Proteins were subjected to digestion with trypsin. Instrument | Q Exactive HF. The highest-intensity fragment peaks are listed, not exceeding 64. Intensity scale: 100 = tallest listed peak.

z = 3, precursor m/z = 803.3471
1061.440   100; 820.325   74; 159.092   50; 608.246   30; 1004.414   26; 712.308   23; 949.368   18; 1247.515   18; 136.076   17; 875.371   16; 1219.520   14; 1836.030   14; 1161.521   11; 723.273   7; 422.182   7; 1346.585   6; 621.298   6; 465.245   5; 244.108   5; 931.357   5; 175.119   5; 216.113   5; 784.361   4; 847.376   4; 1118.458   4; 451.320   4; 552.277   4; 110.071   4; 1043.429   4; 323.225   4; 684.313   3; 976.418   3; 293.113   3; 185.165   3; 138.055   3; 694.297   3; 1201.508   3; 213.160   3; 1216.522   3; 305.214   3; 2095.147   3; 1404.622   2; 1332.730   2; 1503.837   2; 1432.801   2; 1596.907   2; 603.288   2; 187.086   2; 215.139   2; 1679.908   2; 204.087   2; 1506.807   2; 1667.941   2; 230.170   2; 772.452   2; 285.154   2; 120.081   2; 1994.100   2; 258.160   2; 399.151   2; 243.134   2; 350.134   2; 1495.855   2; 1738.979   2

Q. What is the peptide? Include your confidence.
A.
  (+304.21)-C(+57.02)SC(+57.02)YEGWVLEPDGESC(+57.02)R (very high, 99%)

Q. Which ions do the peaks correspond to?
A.
* 136.076 = Imm-Y
* 159.092 = Imm-W
* 175.119 = y(1)
* 185.165 = int(VL-CO)
* 213.160 = int(VL)
* 215.139 = int(LE-CO)
* 216.113 = int(GW-CO)
* 243.134 = int(LE)
* 244.108 = int(GW)
* 293.113 = int(YE)
* 305.214 = intact tag
* 350.134 = int(YEG)
* 399.151 = int(EPDG)
* 422.182 = y(3)
* 465.245 = b(1)
* 552.277 = b(2)
* 608.246 = y(5)
* 684.313 = a(3)
* 694.297 = b(3)-H2O
* 712.308 = b(3)
* 723.273 = y(6)
* 820.325 = y(7)
* 847.376 = a(4)
* 875.371 = b(4)
* 931.357 = y(8)-H2O
* 949.368 = y(8)
* 976.418 = a(5)
* 1004.414 = b(5)
* 1043.429 = b(6)-H2O
* 1061.440 = b(6)
* 1161.521 = y(10)
* 1219.520 = a(7)
* 1247.515 = b(7)
* 1346.585 = b(8)
* 1404.622 = y(12)